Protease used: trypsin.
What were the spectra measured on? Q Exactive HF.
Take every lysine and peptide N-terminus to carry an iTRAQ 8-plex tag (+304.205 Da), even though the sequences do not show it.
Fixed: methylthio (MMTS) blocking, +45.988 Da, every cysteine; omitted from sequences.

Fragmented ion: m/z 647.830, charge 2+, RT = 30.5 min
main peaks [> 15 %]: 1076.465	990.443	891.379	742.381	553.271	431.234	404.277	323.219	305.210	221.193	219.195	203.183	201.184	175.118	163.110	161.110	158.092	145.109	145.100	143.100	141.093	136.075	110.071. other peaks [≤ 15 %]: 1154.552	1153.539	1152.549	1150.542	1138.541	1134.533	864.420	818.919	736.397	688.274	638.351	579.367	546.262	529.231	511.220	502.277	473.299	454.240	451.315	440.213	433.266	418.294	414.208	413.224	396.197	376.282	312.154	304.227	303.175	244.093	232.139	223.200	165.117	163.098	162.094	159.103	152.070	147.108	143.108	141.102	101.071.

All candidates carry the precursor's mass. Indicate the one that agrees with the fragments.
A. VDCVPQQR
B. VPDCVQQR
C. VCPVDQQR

Answer: C (VCPVDQQR). Matched b and y ions per candidate: 6 for A, 6 for B and 9 for C.

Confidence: confident, 99%
Peak annotations: 891.379 [y7]; 431.234 [y3]; 175.118 [y1]; 404.277 [b1]; 742.381 [y6]; 305.210 [whole tag]; 553.271 [b2]; 158.092 [y1-NH3]; 546.262 [y4]; 413.224 [y3-H2O]; 303.175 [y2]; 101.071 [imm(Q)]; 414.208 [y3-NH3]; 312.154 [int(PVD)]; 864.420 [b5]; 376.282 [a1]; 440.213 [int(PVDQ)]; 529.231 [y4-NH3]